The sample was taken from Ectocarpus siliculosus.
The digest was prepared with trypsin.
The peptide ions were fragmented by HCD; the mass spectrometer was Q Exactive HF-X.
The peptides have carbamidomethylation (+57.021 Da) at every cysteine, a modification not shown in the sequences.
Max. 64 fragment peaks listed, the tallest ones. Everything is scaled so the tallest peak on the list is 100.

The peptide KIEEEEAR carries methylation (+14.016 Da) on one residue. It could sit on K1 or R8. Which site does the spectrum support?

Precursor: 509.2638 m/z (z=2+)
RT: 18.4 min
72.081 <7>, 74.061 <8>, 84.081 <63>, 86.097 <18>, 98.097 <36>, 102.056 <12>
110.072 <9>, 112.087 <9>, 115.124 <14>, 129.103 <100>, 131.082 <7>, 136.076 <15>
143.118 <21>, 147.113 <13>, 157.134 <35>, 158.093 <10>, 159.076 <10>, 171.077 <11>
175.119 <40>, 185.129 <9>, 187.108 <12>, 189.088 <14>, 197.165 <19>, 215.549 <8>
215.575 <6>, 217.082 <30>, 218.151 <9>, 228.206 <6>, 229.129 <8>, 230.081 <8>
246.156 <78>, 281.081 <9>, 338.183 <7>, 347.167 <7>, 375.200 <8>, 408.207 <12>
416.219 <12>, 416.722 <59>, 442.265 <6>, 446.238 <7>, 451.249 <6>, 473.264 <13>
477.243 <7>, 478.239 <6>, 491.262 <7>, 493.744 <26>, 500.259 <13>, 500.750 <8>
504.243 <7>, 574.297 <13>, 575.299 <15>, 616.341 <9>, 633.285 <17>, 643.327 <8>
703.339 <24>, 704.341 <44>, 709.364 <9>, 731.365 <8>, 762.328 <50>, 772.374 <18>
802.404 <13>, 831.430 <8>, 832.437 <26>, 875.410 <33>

Checked against y1 at 175.119, y2 at 246.156 and y6 at 762.328: K1 fits, no fit for R8. The modification is located at K1, i.e. K[+14.0157]IEEEEAR.

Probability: 90%
Peak identities:
y2: 246.156
y6: 762.328
y1: 175.119
y7: 875.410
Imm-L/I: 86.097
b6: 772.374
y5: 633.285
a1: 115.124
prec-H2O^2: 500.259
Imm-E: 102.056
y1-NH3: 158.093
Imm-R-NH3: 112.087
y3: 375.200
prec-NH3^2: 500.750
b5: 643.327
y2-NH3: 229.129
y4: 504.243
a2: 228.206